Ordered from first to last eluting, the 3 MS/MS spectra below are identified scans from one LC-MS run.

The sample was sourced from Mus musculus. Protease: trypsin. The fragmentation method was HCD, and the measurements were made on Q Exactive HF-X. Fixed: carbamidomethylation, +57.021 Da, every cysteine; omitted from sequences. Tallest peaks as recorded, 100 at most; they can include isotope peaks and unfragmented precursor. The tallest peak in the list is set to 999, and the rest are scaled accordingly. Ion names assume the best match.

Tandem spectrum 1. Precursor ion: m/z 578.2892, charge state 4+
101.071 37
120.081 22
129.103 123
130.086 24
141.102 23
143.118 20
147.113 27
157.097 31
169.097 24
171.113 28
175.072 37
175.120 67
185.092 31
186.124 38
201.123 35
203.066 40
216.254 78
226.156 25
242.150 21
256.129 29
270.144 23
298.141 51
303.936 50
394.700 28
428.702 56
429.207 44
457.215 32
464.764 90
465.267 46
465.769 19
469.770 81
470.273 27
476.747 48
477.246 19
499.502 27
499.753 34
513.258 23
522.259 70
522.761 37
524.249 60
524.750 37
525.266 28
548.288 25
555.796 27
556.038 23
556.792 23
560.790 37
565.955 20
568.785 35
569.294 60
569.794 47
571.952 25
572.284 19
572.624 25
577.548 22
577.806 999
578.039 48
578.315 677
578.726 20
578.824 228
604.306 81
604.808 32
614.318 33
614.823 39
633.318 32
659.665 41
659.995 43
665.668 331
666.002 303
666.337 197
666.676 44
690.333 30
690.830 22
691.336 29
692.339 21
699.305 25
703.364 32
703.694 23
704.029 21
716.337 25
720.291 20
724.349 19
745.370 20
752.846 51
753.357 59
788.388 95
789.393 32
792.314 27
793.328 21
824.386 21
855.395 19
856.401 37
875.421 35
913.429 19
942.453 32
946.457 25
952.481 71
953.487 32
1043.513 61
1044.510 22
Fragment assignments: 101.071 imm(Q), 175.072 a2, 175.120 y1, 203.066 b2, 256.129 int. PAS, 298.141 b3-18, 394.700 y7^2, 499.502 y19^4, 499.753 y19^4 isotope, 513.258 y10-18^2, 522.259 y10^2, 522.761 y10^2 isotope, 604.306 y5, 633.318 y18^3, 665.668 y19^3, 666.002 y19^3 isotope, 666.337 y19^3 2nd isotope, 666.676 y19^3 3rd isotope, 703.364 y20^3, 703.694 y20^3 isotope, 704.029 y20^3 2nd isotope, 788.388 y7, 789.393 y7 isotope, 875.421 y8, 946.457 y9, 1043.513 y10, 1044.510 y10 isotope
Sequence: DSLPSGPREEAKPASPSSVQDR [0.90]
Calculated mass: 2309.1248 Da

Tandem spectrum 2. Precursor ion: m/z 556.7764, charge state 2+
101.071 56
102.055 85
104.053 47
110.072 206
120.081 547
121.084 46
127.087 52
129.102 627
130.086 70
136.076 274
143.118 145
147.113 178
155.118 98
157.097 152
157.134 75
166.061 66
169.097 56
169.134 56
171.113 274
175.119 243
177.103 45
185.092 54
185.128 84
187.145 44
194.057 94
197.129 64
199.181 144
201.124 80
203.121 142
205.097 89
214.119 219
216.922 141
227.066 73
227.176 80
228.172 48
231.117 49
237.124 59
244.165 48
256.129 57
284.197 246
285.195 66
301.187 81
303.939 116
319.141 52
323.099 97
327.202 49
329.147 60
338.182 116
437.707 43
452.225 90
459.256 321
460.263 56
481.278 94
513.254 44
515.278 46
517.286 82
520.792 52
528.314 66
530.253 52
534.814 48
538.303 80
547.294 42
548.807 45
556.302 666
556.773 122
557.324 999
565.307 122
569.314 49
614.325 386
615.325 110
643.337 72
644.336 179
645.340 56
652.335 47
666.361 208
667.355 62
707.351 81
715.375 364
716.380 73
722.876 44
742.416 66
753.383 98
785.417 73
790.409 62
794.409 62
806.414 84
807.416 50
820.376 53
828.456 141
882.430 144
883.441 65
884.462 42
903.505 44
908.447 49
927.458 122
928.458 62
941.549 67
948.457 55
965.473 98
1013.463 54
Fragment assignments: 101.071 imm(Q), 120.081 imm(F), 121.084 imm(F) isotope, 136.076 imm(Y), 175.119 y1, 177.103 a2, 205.097 b2, 319.141 b3, 338.182 y2, 452.225 y3, 565.307 y4, 666.361 y5, 794.409 y6, 908.447 y7, 948.457 y8-17, 965.473 y8
Sequence: FGNQTLNYR [0.99]
Calculated mass: 1111.5411 Da
Apparently also in the isolation window: AVLIAGQPGTGK [z=2] - 147.113 y1, 171.113 b2, 284.197 b3, 459.256 y5, 644.336 y7, 715.375 y8, 828.456 y9

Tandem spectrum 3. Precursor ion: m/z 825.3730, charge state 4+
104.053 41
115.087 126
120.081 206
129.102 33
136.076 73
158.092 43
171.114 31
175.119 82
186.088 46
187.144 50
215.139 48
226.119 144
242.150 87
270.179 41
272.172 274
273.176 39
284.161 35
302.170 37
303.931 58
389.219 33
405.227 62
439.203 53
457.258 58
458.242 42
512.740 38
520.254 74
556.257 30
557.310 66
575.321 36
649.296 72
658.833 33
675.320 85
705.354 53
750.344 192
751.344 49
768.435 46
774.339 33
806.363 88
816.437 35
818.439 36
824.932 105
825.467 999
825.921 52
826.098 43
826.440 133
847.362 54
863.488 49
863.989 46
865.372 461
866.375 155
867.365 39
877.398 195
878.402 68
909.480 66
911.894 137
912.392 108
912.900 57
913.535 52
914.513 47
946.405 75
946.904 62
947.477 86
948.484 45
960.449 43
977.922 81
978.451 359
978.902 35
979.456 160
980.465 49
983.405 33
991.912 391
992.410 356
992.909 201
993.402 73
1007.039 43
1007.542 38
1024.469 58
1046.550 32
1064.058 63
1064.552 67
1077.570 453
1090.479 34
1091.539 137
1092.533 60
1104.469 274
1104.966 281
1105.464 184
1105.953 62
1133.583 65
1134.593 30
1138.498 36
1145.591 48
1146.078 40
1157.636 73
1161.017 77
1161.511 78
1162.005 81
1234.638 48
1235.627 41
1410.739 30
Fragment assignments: 104.053 imm(M), 120.081 imm(F), 158.092 y1-17, 175.119 y1, 226.119 int. PQ, 242.150 int. QL, 405.227 y3, 439.203 b7^2, 512.740 b8^2, 520.254 y4, 556.257 b9^2, 649.296 y5, 658.833 y11^2, 675.320 b5, 750.344 y6, 751.344 y6 isotope, 774.339 b20^3, 806.363 b6, 847.362 y7-18, 865.372 y7, 866.375 y7 isotope, 877.398 b7, 878.402 b7 isotope, 911.894 b16^2, 912.392 b16^2 isotope, 912.900 b16^2 2nd isotope, 960.449 y8-18, 978.451 y8, 979.456 y8 isotope, 980.465 y8 2nd isotope, 983.405 b17-17^2, 991.912 b17^2, 992.410 b17^2 isotope, 992.909 b17^2 2nd isotope, 993.402 b17^2 3rd isotope, 1024.469 b8, 1091.539 y9, 1092.533 y9 isotope, 1104.469 b19^2, 1104.966 b19^2 isotope, 1105.464 b19^2 2nd isotope, 1161.017 b20^2, 1161.511 b20^2 isotope, 1162.005 b20^2 2nd isotope
Sequence: RQNFEMAFSSAETHADCPQLLDTEDMVR [0.99]
Calculated mass: 3297.4489 Da